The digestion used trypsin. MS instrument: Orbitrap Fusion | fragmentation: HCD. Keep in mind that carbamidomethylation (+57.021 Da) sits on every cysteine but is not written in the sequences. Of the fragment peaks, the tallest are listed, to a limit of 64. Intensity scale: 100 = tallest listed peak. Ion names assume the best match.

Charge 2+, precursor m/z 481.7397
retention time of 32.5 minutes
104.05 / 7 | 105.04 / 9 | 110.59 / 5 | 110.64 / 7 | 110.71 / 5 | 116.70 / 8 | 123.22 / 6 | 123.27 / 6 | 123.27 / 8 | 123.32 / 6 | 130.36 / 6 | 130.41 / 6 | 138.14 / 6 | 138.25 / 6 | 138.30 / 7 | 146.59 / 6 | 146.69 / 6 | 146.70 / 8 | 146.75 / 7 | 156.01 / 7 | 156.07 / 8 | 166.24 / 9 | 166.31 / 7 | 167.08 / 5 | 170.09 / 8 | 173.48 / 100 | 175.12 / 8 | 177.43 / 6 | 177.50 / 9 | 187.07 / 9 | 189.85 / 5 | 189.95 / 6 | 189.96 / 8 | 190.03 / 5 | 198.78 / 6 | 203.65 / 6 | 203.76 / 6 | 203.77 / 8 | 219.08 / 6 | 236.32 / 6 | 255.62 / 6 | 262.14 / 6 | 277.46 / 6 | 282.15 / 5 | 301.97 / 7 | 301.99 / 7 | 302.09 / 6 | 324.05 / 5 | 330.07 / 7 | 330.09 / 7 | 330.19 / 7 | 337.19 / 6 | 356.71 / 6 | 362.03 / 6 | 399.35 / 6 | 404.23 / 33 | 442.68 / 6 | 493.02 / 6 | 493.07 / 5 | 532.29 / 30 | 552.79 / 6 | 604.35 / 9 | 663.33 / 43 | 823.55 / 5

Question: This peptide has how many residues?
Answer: Residues: 9.

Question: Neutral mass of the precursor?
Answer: The expression (m/z − 1.00728) × 2 evaluates to 961.465 Da.

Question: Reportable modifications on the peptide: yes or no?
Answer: No modification to report.

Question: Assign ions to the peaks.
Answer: [(175.12, "y1 +R"), (404.23, "y4 +TAG"), (532.29, "y5 +Q"), (663.33, "y6 +M"), (187.07, "b2 +EG"), (282.15, "b3-18"), (104.05, "immonium M")]

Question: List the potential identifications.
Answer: {"EGIMQTAGR": "99%"}

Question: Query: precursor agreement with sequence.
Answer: A theoretical m/z of 481.7398 puts the error at -0.3 ppm.

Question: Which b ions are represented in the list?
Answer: b2.

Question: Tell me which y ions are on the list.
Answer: y1, y4, y5 and y6.

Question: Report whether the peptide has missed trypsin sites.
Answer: No missed sites.